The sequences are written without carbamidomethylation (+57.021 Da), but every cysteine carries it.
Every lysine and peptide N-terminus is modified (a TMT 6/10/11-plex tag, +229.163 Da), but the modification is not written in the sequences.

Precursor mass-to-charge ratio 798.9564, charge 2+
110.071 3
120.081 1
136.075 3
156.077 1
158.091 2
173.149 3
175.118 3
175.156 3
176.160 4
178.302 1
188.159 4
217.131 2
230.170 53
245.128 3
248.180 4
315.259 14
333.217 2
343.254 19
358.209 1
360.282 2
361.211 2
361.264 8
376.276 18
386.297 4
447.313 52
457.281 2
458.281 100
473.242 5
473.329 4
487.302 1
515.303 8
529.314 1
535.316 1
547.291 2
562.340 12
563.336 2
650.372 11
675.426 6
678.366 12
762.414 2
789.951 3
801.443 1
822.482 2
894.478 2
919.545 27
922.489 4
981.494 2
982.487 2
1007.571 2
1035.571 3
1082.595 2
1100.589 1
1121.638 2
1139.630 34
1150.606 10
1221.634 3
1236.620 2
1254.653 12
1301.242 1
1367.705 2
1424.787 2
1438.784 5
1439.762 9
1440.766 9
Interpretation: LN[+0.9840]GYPFLDAK, probability 99%
PTMs: deamidation on N2
Theoretical neutral mass: 1595.8965 Da
Mass error: +1.1 ppm
Bond coverage: 8 of 9
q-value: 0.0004
Precursor neutral mass: 1595.898 Da
Fragment ions:
120.08	imm(F)
136.08	imm(Y)
230.17	tag ion
245.13	int(PF)
315.26	a1
343.25	b1
376.28	y1
447.31	y2
458.28	b2
473.24	int(PFLD)
515.30	b3
562.34	y3
650.37	a4
675.43	y4
678.37	b4
789.95	p-H2O++
919.55	y6
922.49	b6
1007.57	a7
1035.57	b7
1139.63	y8
1150.61	b8
1221.63	b9
1254.65	y9

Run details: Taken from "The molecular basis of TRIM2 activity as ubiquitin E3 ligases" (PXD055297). Species listed for the study: Homo sapiens and Mus musculus. Recorded for this sample: method: TMT isobaric labelling, high pH reversed-phase fractionation, nanoLC-MS/MS DDA; fraction: fraction 3. Peptides were produced with trypsin as the protease. Fragment ions were generated by HCD.